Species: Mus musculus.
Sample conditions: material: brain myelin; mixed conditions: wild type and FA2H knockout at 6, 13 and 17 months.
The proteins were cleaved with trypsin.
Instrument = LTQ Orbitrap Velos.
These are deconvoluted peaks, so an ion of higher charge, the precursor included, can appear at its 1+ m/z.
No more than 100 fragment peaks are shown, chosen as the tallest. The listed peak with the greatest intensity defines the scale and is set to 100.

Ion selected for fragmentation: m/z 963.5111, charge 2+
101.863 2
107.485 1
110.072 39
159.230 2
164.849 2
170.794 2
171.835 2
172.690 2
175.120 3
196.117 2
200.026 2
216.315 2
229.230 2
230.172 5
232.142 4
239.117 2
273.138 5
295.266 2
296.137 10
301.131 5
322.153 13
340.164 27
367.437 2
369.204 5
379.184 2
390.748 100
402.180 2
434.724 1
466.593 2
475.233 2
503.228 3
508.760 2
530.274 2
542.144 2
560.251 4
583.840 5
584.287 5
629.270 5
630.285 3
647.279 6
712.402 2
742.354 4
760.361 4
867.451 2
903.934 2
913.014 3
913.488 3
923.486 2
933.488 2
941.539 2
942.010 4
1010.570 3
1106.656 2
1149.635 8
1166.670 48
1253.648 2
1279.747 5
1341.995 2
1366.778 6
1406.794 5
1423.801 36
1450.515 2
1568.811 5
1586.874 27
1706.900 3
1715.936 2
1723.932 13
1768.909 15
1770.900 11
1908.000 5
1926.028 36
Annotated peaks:
1166.670 → y8
110.072 → imm H
1926.028 → p
1423.801 → y11
1586.874 → y12
340.164 → b3
1723.932 → y13
322.153 → b3-H2O
1149.635 → y8-NH3
1366.778 → y10
647.279 → b6
301.131 → HY internal
629.270 → b6-H2O
230.172 → whole tag
273.138 → HY-CO internal
369.204 → y3
584.287 → y5
1279.747 → y9
583.840 → y8²⁺
1406.794 → y11-NH3
560.251 → b5
232.142 → y2
742.354 → b7-H2O
760.361 → b7
175.120 → y1
503.228 → b4
1706.900 → y13-NH3
941.539 → y6
402.180 → THY internal
475.233 → a4
712.402 → y11²⁺
867.451 → b14-H2O²⁺
239.117 → TH internal
Candidate: TTHYGSLPQK[TMT6plex]SQHGR, probability 0.99
PTMs: a TMT 6/10/11-plex tag on K10
Chemical formula: C80[13C]4H133N26[15N]O25
Calculated mass: 1925.0070 Da
Matched intensity: 62%
Backbone bonds with an ion: 11 of 14
Protein: Myelin basic protein (Mbp, P04370)
Location: 196-210
Species: Mus musculus
Precursor neutral mass: 1925.008 Da
Stretches of unproven order: P8-Q9, S11-Q12